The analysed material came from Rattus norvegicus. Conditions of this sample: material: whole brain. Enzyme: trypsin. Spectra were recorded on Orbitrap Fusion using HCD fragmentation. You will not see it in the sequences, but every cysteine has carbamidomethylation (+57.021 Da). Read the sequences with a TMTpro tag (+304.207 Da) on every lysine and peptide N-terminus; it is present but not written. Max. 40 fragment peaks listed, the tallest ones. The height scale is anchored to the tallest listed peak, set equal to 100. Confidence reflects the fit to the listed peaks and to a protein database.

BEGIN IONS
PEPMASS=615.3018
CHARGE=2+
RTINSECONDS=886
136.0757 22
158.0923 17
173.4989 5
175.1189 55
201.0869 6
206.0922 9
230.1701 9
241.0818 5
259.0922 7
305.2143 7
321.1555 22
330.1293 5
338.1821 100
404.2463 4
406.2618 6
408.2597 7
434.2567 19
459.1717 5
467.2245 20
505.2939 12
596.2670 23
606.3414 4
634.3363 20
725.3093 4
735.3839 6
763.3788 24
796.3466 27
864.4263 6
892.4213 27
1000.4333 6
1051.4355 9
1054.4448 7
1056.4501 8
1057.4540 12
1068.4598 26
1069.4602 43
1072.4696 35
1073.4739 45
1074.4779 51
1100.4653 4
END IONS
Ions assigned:
  136.0757 imm. Y
  158.0923 y1-NH3
  175.1189 y1
  201.0869 int AE
  241.0818 int EE-H2O
  259.0922 int EE
  305.2143 whole tag
  321.1555 y2-NH3
  330.1293 int AEE
  338.1821 y2
  406.2618 a1
  434.2567 b1
  459.1717 int AEEE
  467.2245 y3
  505.2939 b2
  596.2670 y4
  606.3414 a3
  634.3363 b3
  725.3093 y5
  735.3839 a4
  763.3788 b4
  796.3466 y6
  864.4263 a5
  892.4213 b5
Peptide call: EAEEEYR 99%
Elemental formula: C46[13C]7H81N11[15N]2O20; Explained intensity: 62%; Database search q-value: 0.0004; Source protein: LUC7-like (Luc7l1, G3V9R0); Location: 168-174; Taxon: Rattus norvegicus; Precursor neutral mass: 1228.589 Da; Order not shown by the fragments: none